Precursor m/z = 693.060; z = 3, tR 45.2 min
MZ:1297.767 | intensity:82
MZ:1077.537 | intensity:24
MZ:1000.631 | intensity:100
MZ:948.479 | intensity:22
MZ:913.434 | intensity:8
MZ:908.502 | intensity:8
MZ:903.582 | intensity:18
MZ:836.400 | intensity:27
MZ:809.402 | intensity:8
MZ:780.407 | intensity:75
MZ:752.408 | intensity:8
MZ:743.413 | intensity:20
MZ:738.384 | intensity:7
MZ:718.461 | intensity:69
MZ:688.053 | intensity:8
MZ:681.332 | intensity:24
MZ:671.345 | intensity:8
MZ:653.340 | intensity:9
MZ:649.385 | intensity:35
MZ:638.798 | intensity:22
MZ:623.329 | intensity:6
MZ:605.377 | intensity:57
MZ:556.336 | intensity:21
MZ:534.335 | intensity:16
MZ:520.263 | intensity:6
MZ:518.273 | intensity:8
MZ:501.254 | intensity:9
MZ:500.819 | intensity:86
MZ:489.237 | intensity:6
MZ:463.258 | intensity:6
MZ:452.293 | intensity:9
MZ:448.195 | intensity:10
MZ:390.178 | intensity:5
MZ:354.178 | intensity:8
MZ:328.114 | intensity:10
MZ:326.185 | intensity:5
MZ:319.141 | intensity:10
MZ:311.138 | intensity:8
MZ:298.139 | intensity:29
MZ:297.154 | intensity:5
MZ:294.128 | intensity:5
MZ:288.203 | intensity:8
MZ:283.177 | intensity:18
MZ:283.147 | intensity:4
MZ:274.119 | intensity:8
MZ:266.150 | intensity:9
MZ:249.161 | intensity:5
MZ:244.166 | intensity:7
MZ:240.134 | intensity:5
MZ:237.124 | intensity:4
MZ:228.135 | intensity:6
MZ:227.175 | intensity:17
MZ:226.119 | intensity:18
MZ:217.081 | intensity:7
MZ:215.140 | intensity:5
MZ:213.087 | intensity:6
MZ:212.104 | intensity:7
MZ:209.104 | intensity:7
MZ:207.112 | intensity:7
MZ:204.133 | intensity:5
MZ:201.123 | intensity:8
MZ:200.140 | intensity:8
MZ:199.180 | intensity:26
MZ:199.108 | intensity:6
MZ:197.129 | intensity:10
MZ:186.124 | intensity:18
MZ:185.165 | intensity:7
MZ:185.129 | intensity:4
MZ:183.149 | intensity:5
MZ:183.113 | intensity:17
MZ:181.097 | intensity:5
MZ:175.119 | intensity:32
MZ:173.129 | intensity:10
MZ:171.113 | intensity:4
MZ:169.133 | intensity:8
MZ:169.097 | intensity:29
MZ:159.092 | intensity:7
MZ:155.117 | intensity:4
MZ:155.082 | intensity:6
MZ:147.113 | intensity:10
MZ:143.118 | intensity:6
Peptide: KAGNFYVPAEPK[+57.0215]LAFVIR [90%]
PTMs: carbamidomethylation on K12
Formula: C99H153N25O24
Calculated mass: 2076.1520 Da
Matched intensity: 66%
Source protein: Large ribosomal subunit protein uL30 (RPL7, P18124)
Protein positions: 77-94
Fragment assignments:
internal PA	169.097
internal VP-CO	169.133
y1	175.119
b2-NH3	183.113
internal LA	185.129
internal VP	197.129
b2	200.140
b3-NH3	240.134
internal FY-CO	283.147
internal PK[+57.0215]	283.177
y2	288.203
internal PAE	298.139
internal FY	311.138
internal GNF	319.141
b4-NH3	354.178
internal AGNF	390.178
y7(2+)	452.293
y8(2+)	500.819
b5	518.273
y4	534.335
y9-H2O(2+)	556.336
y5	605.377
y11(2+)	649.385
a6	653.340
b12-H2O(2+)	671.345
b6	681.332
y6	718.461
a7	752.408
b7	780.407
y7	903.582
y8	1000.631
b10	1077.537
y11	1297.767

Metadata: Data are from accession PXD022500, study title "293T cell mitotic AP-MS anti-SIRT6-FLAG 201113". Sample origin: Homo sapiens. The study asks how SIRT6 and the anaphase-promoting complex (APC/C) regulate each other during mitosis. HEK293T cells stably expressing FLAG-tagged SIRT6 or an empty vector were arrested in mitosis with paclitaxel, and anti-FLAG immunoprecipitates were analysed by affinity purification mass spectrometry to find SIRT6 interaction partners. Conditions of this sample: strain: HEK293T; material: cells; treatment: paclitaxel (mitotic arrest); time: mitosis; medium: DMEM with 10% fetal bovine serum; extract: anti-FLAG immunoprecipitation, in-gel digest. Protease: trypsin. Instrument used: Q Exactive HF. Fragmentation used: HCD.